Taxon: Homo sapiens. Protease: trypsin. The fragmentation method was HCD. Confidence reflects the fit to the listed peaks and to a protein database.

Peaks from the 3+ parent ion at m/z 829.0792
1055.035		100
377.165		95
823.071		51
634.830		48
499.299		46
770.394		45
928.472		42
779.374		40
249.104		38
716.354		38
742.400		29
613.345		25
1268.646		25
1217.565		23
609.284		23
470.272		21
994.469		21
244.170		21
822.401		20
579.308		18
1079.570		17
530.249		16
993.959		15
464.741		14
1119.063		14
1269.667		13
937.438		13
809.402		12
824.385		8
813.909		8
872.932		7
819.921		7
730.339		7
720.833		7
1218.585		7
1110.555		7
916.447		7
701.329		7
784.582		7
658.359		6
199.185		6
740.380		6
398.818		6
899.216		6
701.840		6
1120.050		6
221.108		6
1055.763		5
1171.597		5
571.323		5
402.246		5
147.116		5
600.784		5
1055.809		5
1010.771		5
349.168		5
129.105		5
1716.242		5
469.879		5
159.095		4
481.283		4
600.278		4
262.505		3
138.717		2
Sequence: (+42.01)-QHQPC(+57.02)RPIGTPSGVWENPPSAK (confidence 85%)
Share of listed intensity explained: 31%
Bonds covered: 7 of 21
Protein: Vasculin-like protein 1 (GPBP1L1, Q9HC44)
Measured neutral mass: 2484.216 Da
Annotation:
1055.035		100 "n/a"
377.165		95 "n/a"
823.071		51 "precursor-18^3"
634.830		48 "y12^2"
499.299		46 "n/a"
770.394		45 "y15^2"
928.472		42 "n/a"
779.374		40 "b14^2"
249.104		38 "n/a"
716.354		38 "n/a"
742.400		29 "n/a"
613.345		25 "n/a"
1268.646		25 "y12"
1217.565		23 "b10"
609.284		23 "b10^2"
470.272		21 "n/a"
994.469		21 "b17^2 M+1"
244.170		21 "n/a"
822.401		20 "n/a"
579.308		18 "n/a"
1079.570		17 "n/a"
530.249		16 "b8^2"
993.959		15 "b17^2"
464.741		14 "n/a"
1119.063		14 "n/a"
1269.667		13 "n/a"
937.438		13 "n/a"
809.402		12 "n/a"
824.385		8 "n/a"
813.909		8 "n/a"
872.932		7 "n/a"
819.921		7 "n/a"
730.339		7 "n/a"
720.833		7 "b13-18^2"
1218.585		7 "n/a"
1110.555		7 "n/a"
916.447		7 "n/a"
701.329		7 "b12^2"
784.582		7 "n/a"
658.359		6 "n/a"
199.185		6 "n/a"
740.380		6 "n/a"
398.818		6 "n/a"
899.216		6 "n/a"
701.840		6 "n/a"
1120.050		6 "n/a"
221.108		6 "n/a"
1055.763		5 "n/a"
1171.597		5 "y11"
571.323		5 "n/a"
402.246		5 "n/a"
147.116		5 "n/a"
600.784		5 "b10-17^2"
1055.809		5 "n/a"
1010.771		5 "n/a"
349.168		5 "n/a"
129.105		5 "n/a"
1716.242		5 "n/a"
469.879		5 "n/a"
159.095		4 "n/a"
481.283		4 "y5-18"
600.278		4 "b10-18^2"
262.505		3 "n/a"
138.717		2 "n/a"